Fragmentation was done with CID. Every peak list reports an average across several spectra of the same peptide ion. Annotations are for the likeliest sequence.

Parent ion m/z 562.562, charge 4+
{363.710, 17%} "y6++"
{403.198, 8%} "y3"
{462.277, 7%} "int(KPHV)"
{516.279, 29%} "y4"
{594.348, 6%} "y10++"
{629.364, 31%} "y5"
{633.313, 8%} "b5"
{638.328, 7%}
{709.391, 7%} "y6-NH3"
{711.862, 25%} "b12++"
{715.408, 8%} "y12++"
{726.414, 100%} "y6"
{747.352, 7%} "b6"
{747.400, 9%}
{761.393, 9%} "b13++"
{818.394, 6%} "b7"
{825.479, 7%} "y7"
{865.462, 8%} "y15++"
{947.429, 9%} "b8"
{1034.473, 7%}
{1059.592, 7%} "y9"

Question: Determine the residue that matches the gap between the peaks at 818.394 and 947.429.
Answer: The separation is 129.035, consistent with glutamate (E) at residue mass 129.043.

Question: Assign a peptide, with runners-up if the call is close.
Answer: FKLEDNAEIKPHVPLLNNR - 0.99